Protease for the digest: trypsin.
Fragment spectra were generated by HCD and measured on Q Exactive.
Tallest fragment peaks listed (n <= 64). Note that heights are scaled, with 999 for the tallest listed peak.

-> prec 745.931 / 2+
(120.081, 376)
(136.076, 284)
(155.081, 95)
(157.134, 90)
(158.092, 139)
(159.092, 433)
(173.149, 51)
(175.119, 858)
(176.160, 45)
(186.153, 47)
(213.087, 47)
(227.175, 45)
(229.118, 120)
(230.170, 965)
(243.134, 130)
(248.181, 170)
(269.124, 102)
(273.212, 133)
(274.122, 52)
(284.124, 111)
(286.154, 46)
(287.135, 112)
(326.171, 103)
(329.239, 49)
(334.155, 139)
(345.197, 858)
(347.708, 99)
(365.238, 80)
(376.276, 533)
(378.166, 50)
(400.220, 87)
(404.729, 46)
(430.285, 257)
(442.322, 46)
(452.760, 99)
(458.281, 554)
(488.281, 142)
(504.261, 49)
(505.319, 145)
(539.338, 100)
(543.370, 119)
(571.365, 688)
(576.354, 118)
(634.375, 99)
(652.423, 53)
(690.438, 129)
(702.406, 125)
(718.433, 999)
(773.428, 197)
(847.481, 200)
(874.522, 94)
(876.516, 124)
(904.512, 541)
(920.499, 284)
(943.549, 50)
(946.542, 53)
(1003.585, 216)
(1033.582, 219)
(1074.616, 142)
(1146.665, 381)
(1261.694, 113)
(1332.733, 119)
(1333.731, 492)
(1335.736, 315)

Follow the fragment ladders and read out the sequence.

The precursor at m/z 745.931, charge 2+, has a neutral mass of 1489.847 Da.

In the y series, reading runs from the C-terminus and begins at water plus a proton (19.018):
y1 175.119: +156.101 = R
y ion 488.281: +313.162 = an unread stretch
y ion 773.428: +285.147 = tentatively E + R, or V + W, order unknown
y ion 920.499: +147.071 = F
y ion 1033.582: +113.083 = L/I
y ion 1146.665: +113.083 = L/I
Whole peptide (MH+) minus the last y ion: 344.19 = D with the terminal +229.16

b ions in order from the N-terminus, measured from a proton (1.007):
b1 345.197: +344.190 = D with the terminal +229.16
b2 458.281: +113.084 = L/I
b3 571.365: +113.084 = L/I
b4 718.433: +147.068 = F
b5 904.512: +186.079 = W
b6 1003.585: +99.073 = V
b7 1074.616: +71.031 = A
Taking water and the last b ion from MH+ leaves 398.23 = an unread stretch

From b 1074.616, y 175.119 and the neutral mass: 242.13 = tentatively E + L/I, order unknown

The steps fix [TMT6plex]-DLLFWVA[242.13]R, where a mass stands for residues that they leave open. Read L as L or I.

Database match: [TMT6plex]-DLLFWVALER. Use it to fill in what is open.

Gap 242.13 -> LE (242.127)
Whole peptide: calculated 1489.850 Da, measured 1489.847.

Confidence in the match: 0.99
Assigned peaks: b4 = 718.433; cleaved tag = 230.170; y1 = 175.119; b1 = 345.197; b3 = 571.365; b2 = 458.281; b5 = 904.512; imm. W = 159.092; y9 = 1146.665; imm. F = 120.081; y7 = 920.499; a2 = 430.285; y8 = 1033.582; b6 = 1003.585; y6 = 773.428; y4 = 488.281; b7 = 1074.616; int(FW) = 334.155; y1-NH3 = 158.092; int(LE) = 243.134; a4 = 690.438; a5 = 876.516; a3 = 543.370; y2-NH3 = 287.135; y3-NH3 = 400.220; int(FWVA) = 504.261; y2-H2O = 286.154; int(LL) = 227.175